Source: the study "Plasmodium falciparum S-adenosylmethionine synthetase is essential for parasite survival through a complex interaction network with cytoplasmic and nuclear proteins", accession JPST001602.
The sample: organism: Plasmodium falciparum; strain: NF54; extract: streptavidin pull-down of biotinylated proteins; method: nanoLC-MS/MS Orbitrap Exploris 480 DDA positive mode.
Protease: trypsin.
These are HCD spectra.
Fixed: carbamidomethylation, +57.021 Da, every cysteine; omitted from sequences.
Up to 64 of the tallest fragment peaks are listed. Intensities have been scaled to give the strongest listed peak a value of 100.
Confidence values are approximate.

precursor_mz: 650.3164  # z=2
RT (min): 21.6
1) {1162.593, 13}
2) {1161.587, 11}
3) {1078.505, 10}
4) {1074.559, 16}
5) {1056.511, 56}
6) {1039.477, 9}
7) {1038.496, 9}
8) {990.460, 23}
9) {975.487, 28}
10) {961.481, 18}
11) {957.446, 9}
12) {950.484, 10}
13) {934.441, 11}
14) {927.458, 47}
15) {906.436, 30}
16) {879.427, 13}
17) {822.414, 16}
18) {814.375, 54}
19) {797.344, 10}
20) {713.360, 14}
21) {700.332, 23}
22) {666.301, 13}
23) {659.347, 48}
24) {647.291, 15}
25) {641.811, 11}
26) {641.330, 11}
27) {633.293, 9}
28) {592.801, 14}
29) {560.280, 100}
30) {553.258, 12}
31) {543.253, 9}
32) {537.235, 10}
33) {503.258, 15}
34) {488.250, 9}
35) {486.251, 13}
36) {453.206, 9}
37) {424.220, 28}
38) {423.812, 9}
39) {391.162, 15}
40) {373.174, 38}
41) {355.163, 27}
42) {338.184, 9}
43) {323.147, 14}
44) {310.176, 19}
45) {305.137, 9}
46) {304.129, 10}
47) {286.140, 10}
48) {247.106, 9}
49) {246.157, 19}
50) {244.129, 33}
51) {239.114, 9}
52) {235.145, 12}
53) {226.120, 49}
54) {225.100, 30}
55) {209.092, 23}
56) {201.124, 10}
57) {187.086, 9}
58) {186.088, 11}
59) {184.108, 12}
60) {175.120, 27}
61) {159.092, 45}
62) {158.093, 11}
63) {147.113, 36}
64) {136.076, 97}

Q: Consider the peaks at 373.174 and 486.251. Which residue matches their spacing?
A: The match is leucine or isoleucine (L/I): gap 113.077, residue mass 113.084.

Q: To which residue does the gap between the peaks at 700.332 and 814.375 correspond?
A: Here the gap is 114.043, a match for asparagine (N) with its residue mass of 114.043.

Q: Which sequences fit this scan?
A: DKEINFENYK
Reliability: 99%
Other candidates: none close

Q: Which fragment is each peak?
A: 136.076 Y immonium, 1056.511 y8, 814.375 y6, 226.120 b2-18, 927.458 y7, 373.174 b3, 147.113 y1, 244.129 b2, 424.220 y3, 355.163 b3-18, 700.332 y5, 990.460 b8, 310.176 y2, 391.162 internal NFE, 592.801 y9^2+, 486.251 b4, 553.258 y4, 797.344 y6-17, 1038.496 y8-18, 1039.477 y8-17

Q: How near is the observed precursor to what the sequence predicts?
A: The error is +3.0 ppm, given a calculated m/z of 650.3144.

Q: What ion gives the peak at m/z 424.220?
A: The m/z 424.220 peak is y3, meaning the last 3 residues (NYK), charge 1+.

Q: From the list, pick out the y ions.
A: y1, y2, y3, y4, y5, y6, y7, y8 and y9.